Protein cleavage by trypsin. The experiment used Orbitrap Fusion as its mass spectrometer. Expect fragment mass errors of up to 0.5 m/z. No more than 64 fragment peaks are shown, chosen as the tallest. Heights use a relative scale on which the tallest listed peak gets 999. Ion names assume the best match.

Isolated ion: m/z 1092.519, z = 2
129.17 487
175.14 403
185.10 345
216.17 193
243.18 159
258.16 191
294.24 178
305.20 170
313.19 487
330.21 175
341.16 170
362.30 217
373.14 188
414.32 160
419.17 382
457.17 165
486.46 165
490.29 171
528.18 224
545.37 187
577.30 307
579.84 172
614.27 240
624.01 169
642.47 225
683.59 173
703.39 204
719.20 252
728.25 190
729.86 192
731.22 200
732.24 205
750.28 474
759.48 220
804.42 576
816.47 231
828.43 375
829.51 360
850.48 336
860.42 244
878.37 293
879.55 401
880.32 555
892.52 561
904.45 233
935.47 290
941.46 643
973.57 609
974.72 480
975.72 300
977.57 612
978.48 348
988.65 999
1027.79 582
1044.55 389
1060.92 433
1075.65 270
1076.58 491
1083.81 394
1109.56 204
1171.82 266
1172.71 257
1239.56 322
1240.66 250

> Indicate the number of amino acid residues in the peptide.
Residues: 22.

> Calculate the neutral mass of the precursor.
Taking the proton mass 1.00728 off the m/z and then multiplying by 2 gives 2183.023 Da.

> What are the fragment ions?
* 129.17 = y1-H2O
* 305.20 = y3
* 362.30 = y4
* 373.14 = a4
* 419.17 = y5
* 490.29 = y6
* 577.30 = y7
* 703.39 = b7
* 804.42 = b15²⁺ or a8
* 860.42 = y10-H2O
* 878.37 = y10
* 892.52 = y18²⁺
* 941.46 = y19²⁺
* 977.57 = y11
* 978.48 = y11+i
* 1076.58 = y12
* 1083.81 = precursor-H2O²⁺
* 1239.56 = y13
* 1240.66 = y13+i

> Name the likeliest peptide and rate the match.
STDPSKSELYVVEGDSAGGSAK
Match confidence: 0.99